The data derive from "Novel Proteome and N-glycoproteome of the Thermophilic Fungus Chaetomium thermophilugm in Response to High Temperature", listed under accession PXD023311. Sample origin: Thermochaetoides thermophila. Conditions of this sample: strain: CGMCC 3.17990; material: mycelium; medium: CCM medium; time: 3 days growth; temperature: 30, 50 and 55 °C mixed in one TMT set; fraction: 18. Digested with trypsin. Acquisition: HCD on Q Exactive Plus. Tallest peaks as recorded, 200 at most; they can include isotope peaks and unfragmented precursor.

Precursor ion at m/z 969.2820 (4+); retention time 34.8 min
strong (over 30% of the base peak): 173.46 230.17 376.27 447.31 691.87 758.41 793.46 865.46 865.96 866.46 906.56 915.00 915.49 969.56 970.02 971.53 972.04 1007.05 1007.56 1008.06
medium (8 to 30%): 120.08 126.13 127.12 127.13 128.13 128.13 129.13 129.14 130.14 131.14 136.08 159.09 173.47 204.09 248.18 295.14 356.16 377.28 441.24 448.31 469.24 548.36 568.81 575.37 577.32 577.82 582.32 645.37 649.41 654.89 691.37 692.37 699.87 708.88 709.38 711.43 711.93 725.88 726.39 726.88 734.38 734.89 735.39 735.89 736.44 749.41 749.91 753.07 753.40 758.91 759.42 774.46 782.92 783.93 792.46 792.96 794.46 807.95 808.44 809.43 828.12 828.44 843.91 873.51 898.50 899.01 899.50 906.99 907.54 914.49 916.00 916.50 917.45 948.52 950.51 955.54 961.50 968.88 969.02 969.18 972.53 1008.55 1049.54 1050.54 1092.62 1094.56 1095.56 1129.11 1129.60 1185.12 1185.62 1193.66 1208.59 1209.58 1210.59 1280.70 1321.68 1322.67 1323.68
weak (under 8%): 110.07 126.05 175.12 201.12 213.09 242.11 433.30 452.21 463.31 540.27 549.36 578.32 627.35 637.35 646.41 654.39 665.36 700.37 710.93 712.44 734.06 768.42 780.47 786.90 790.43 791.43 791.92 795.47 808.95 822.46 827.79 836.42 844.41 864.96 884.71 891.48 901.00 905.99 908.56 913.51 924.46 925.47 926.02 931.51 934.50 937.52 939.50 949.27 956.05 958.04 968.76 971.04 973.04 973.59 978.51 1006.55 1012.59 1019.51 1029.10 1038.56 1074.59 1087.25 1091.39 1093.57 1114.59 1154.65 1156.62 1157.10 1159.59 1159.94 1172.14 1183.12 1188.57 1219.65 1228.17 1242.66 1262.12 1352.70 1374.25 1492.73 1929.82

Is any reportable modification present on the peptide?
Yes, a TMT 6/10/11-plex tag on the N-terminus, a TMT 6/10/11-plex tag on K1 and a TMT 6/10/11-plex tag on K31.

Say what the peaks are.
{"376.27": "y1", "447.31": "y2", "548.36": "y3", "649.41": "y4", "736.44": "y5", "793.46": "y6", "1092.62": "y8", "1193.66": "y9", "1280.70": "y10", "931.51": "y16(2+)", "665.36": "b8(2+)", "708.88": "b9(2+)", "758.41": "b10(2+)", "807.95": "b11(2+)", "865.46": "b12(2+)", "915.00": "b13(2+)", "971.53": "b14(2+)", "1007.05": "b15(2+)", "1374.25": "y25-H2O(2+)", "699.87": "b9-H2O(2+)", "749.41": "b10-H2O(2+)", "905.99": "b13-H2O(2+)", "201.12": "internal LS", "242.11": "internal PGS", "356.16": "internal PGSN", "469.24": "internal PGSNI", "582.32": "internal PGSNIL", "136.08": "imm. Y", "159.09": "imm. W", "230.17": "tag ion", "126.13": "reporter ion", "127.12": "reporter ion", "127.13": "reporter ion", "128.13": "reporter ion", "128.13": "reporter ion", "129.13": "reporter ion", "129.14": "reporter ion", "130.14": "reporter ion", "131.14": "reporter ion", "377.28": "y1+i", "448.31": "y2+i", "549.36": "y3+i", "700.37": "b9-H2O(2+)+i", "709.38": "b9(2+)+i", "749.91": "b10-H2O(2+)+i", "758.91": "b10(2+)+i", "759.42": "b10(2+)+2i", "794.46": "y6+i", "795.47": "y6+2i", "808.44": "b11(2+)+i", "808.95": "b11(2+)+2i", "865.96": "b12(2+)+i", "866.46": "b12(2+)+2i", "915.49": "b13(2+)+i", "916.00": "b13(2+)+2i", "916.50": "b13(2+)+3i", "972.04": "b14(2+)+i", "972.53": "b14(2+)+2i", "973.04": "b14(2+)+3i", "1007.56": "b15(2+)+i", "1008.06": "b15(2+)+2i", "1008.55": "b15(2+)+3i"}

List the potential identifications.
(+229.16)-K(+229.16)ASYSNYGSVVDVLAPGSNILSTWIGSTTAK(+229.16)
ID confidence: 99%
Runners-up: -

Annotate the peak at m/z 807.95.
m/z 807.95 is identified as b11(2+), representing the first 11 residues (KASYSNYGSVV), charge 2+.

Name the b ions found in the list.
b8, b9, b10, b11, b12, b13, b14 and b15.